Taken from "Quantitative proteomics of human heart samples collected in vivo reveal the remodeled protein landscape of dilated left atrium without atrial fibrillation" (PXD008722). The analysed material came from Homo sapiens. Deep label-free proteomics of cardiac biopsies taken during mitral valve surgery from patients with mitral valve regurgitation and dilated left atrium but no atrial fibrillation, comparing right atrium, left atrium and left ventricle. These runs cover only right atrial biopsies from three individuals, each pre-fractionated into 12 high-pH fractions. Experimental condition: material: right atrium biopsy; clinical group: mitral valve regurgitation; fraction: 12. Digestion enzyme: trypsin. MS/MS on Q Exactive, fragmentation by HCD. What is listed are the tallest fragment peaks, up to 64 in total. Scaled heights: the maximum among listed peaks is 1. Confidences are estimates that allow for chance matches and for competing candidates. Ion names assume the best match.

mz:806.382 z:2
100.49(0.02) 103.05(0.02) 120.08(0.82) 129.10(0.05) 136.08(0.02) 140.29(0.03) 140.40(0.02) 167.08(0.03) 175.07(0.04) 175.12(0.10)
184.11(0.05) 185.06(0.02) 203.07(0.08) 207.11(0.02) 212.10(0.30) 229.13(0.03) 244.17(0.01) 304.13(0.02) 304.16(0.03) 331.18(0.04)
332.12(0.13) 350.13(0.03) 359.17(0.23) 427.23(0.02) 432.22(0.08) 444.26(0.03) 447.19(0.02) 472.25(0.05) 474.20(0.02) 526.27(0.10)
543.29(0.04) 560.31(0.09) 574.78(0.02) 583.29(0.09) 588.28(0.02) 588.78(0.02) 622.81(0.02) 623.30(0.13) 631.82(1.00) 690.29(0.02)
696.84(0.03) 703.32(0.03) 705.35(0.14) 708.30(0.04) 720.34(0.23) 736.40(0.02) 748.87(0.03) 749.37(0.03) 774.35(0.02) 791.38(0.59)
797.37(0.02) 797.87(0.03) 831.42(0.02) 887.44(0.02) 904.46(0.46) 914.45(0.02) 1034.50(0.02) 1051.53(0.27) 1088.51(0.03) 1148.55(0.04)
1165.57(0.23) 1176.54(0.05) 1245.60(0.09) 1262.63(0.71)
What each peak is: 631.82 (y10^2), 120.08 (imm. F), 1262.63 (y10), 791.38 (y6), 904.46 (y7), 212.10 (internal PN), 1051.53 (y8), 359.17 (internal FPN), 720.34 (y5), 1165.57 (y9), 705.35 (y11^2), 623.30 (y10-NH3^2), 332.12 (b3-H2O), 175.12 (y1), 526.27 (y8^2), 560.31 (y4), 1245.60 (y10-NH3), 583.29 (y9^2), 432.22 (y3), 203.07 (b2), 472.25 (internal PNFL), 184.11 (internal PN-CO), 1148.55 (y9-NH3), 543.29 (y4-NH3), 708.30 (b6), 175.07 (a2), 304.16 (y2), 749.37 (y12^2 13C), 797.87 (precursor-NH3^2), 748.87 (y12^2), 350.13 (b3), 696.84 (y11-NH3^2), 703.32 (y5-NH3), 774.35 (y6-NH3), 622.81 (y10-H2O^2), 690.29 (b6-H2O), 574.78 (y9-NH3^2), 887.44 (y7-NH3), 447.19 (b4), 185.06 (b2-H2O), 797.37 (precursor-H2O^2), 1034.50 (y8-NH3)
Proposed peptide: DSFPNFLAC(cam)KQER
Assignment confidence: 99%
PTMs: carbamidomethylation on C9
Share of listed intensity explained: 92%
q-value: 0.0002
Protein: NADH dehydrogenase [ubiquinone] 1 beta subcomplex subunit 7 (NDUFB7, P17568)
Residues: 72-84
Taxon: Homo sapiens
Precursor neutral mass: 1610.749 Da
Residues whose order the peaks leave open: none